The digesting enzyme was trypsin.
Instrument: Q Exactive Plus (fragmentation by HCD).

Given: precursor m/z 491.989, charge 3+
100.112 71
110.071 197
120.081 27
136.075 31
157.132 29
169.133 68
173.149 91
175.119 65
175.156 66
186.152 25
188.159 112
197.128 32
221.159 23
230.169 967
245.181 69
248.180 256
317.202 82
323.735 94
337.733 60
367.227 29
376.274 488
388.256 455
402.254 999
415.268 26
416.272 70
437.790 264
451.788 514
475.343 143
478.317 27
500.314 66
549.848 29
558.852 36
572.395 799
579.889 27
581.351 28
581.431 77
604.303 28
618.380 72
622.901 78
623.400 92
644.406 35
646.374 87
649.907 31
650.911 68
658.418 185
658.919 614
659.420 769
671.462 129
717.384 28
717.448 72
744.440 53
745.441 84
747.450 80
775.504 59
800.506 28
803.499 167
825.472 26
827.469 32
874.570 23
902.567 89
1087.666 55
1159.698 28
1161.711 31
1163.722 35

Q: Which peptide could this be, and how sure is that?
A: (+229.16)-SK(+229.16)EVPVK(+229.16)
P(correct): 99%
Alternative assignments: none

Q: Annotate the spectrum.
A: 376.274 (y1) | 475.343 (y2) | 572.395 (y3) | 671.462 (y4) | 800.506 (y5) | 317.202 (b1) | 337.733 (b2^2+) | 803.499 (b3) | 402.254 (b3^2+) | 902.567 (b4) | 451.788 (b4^2+) | 500.314 (b5^2+) | 549.848 (b6^2+) | 775.504 (a3) | 874.570 (a4) | 230.169 (tag ion)

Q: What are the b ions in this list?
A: b1, b2, b3, b4, b5 and b6.

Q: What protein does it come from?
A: Smad nuclear-interacting protein 1 (Snip1, Q8BIZ6), residues 202 to 208.